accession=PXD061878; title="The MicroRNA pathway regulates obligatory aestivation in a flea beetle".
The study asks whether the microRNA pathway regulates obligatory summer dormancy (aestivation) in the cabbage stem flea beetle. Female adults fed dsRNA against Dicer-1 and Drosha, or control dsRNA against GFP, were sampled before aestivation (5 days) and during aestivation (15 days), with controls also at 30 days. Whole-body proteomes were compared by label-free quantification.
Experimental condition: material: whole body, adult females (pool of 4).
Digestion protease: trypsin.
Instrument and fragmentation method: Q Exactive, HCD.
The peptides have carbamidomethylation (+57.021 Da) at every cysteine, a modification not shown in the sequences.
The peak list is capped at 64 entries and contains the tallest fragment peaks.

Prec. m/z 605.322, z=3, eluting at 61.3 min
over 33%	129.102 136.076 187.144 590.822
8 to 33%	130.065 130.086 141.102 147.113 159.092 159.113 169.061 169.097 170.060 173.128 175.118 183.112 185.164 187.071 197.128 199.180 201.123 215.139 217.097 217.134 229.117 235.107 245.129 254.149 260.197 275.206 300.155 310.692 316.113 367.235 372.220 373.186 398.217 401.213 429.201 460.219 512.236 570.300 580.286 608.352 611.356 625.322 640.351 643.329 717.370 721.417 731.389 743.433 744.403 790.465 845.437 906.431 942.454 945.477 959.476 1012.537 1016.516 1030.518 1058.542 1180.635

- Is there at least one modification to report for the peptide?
  No, none to report.

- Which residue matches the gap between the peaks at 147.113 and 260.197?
  The interval measures 113.084 and matches leucine or isoleucine (L/I), residue mass 113.084.

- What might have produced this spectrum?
  TLIDEAIVNNDNELIK
Confidence in the match: 0.99

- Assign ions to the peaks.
  129.10 -> y1-H2O+, 130.09 -> y1-NH3+, 147.11 -> y1+, 187.14 -> y3++, 197.13 -> b2-H2O+, 215.14 -> b2+, 260.20 -> y2+, 316.11 -> DEA internal, 429.20 -> IDEA internal, 625.32 -> b6-H2O+, 643.33 -> b6+, 731.39 -> y6+, 845.44 -> y7+, 942.45 -> y8-NH3+, 959.48 -> y8+, 1058.54 -> y9+

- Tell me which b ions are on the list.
  b2 and b6.